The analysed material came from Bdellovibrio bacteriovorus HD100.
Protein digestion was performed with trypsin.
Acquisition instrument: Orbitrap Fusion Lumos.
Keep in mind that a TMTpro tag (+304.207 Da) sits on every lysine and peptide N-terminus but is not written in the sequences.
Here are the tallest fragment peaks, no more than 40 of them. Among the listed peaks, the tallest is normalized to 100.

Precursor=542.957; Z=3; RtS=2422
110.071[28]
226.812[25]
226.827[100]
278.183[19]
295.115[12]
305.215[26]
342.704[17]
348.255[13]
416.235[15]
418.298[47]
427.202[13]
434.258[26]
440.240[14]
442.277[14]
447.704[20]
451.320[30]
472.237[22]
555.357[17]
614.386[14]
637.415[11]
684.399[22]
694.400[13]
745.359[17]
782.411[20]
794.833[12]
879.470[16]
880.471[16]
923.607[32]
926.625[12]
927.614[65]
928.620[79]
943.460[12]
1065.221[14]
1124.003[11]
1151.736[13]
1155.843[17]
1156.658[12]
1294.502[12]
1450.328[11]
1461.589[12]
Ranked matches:
- IHEPPNEM(ox)AIR (strong)
Mods: oxidation on M8
Formula: C64[13C]7H116N18[15N]2O21S
Monoisotopic mass: 1625.8520 Da
Intensity explained: 32%
Backbone bonds with an ion: 3 of 10
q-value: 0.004
Neutral mass: 1625.849 Da
Residues the ladder does not order: P4-R11
Ions assigned: 943.460 [y(8)]; 472.237 [y(8)++]; 418.298 [b(1)]; 555.357 [b(2)]; 278.183 [b(2)++]; 684.399 [b(3)]; 342.704 [b(3)++]; 442.277 [y(4)-CH4SO]; 782.411 [y(7)-CH4SO]; 879.470 [y(8)-CH4SO]; 440.240 [y(8)-CH4SO++]; 110.071 [immonium H]; 305.215 [tag ion]; 880.471 [y(8)-CH4SO iso1]